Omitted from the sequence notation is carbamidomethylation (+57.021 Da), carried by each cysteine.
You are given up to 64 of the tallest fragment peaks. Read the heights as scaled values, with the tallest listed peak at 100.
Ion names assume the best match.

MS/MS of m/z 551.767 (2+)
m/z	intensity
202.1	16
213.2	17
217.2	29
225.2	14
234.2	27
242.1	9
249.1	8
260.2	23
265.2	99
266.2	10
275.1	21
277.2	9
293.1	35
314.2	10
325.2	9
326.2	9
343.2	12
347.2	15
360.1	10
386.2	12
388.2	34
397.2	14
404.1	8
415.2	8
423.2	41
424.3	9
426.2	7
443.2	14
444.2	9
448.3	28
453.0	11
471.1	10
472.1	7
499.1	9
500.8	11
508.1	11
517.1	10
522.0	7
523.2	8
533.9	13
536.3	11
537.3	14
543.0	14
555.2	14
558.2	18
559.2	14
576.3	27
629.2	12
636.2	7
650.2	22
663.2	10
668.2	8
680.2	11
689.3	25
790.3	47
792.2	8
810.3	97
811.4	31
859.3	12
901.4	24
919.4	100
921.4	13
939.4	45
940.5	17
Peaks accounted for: y2 +LK = 260.2; y3 +Y = 423.2; y4 +I = 536.3; y5 +N = 650.2; y6 +C = 810.3; y7 +E = 939.4; b2 +YE = 293.1; b3 +C = 453.0; b5 +NI = 680.2; y2-H2O = 242.1; y7-H2O = 921.4; b2-H2O = 275.1; b5-NH3 = 663.2; a2 = 265.2; prec-H2O++ = 543.0; y3 M+1 = 424.3; y6 M+1 = 811.4; y7 M+1 = 940.5
Interpretation: YECNIYLK (secure)
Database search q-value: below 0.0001
Source protein: L-threonine dehydratase biosynthetic IlvA (ilvA, P37946)
Location: 42-49
Order not fixed by the main ion series: L7-K8

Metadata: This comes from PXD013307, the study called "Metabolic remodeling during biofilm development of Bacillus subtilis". Derived from Bacillus subtilis subsp. subtilis NCIB 3610 = ATCC 6051 = DSM 10. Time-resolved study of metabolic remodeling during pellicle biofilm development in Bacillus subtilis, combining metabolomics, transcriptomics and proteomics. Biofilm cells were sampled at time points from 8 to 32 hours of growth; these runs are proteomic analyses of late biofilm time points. Conditions of this sample: strain: NCIB 3610; material: pellicle biofilm cells; time: 32 h. The protease here was trypsin. Precursor fragmentation: HCD. Low-resolution MS/MS; allow 0.5 m/z on fragment masses.